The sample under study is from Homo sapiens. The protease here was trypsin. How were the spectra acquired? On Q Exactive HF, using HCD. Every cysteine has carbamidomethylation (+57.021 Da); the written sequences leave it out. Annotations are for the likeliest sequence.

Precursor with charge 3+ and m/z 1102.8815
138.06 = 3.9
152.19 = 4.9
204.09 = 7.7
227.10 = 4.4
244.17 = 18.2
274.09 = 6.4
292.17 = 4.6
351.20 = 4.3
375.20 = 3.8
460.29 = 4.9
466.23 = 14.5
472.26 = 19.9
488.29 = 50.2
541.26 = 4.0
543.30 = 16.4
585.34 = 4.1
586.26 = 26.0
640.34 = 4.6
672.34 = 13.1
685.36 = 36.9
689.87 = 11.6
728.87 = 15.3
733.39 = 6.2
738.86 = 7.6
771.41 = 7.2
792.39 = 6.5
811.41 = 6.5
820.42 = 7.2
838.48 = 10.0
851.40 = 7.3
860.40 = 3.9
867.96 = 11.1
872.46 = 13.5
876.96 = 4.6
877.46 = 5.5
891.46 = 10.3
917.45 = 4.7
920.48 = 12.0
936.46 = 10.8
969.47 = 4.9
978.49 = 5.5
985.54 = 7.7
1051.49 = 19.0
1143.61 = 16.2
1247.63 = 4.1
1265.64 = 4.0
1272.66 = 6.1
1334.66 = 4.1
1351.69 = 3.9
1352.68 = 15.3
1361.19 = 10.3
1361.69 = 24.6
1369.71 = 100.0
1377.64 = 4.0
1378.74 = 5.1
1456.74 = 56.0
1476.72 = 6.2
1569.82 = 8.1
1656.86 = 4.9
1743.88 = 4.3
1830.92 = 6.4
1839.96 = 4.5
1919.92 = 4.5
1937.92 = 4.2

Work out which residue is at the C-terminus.
Lysine (K).

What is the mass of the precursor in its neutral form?
It is 3305.623 Da, since (m/z − 1.00728) × 3 gives that value.

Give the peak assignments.
internal PE	227.10
y(2)	244.17
b(2)	292.17
internal PPGV	351.20
y(3)	375.20
internal PPGVD	466.23
y(4)	472.26
b(4)-H3PO4	488.29
y(5)	543.30
b(5)-H3PO4	585.34
b(4)	586.26
b(12)-H3PO4 2+	640.34
y(6)	672.34
y(13) 2+	685.36
b(13)-H3PO4 2+	689.87
y(14) 2+	728.87
b(14)-H3PO4 2+	733.39
b(13) 2+	738.86
y(7)	771.41
b(16)-H3PO4 2+	820.42
b(8)-H3PO4	838.48
b(16)-H2O 2+	860.40
y(8)	872.46
b(17)-H3PO4 2+	876.96
b(17)-H3PO4 2+ iso1	877.46
b(17)-NH3 2+	917.45
b(18)-H3PO4 2+	920.48
b(8)	936.46
b(18) 2+	969.47
y(9)	985.54
b(9)	1051.49
y(11)	1143.61
y(12)	1272.66
y(13)-H2O	1351.69
y(13)-NH3	1352.68
y(27) 2+	1361.19
y(27) 2+ iso1	1361.69
y(13)	1369.71
b(12)	1377.64
b(13)-H3PO4	1378.74
y(14)	1456.74
b(13)	1476.72
y(15)	1569.82
y(16)	1656.86
y(17)	1743.88
y(18)	1830.92
b(18)-H3PO4	1839.96
b(18)-H2O	1919.92
b(18)	1937.92

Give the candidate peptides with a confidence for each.
KYT(ph)LPPGVDPTQVSSSLSPEGTLTVEAPMPK, almost certain, 99%

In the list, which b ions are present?
b2, b4, b8, b9, b12, b13 and b18.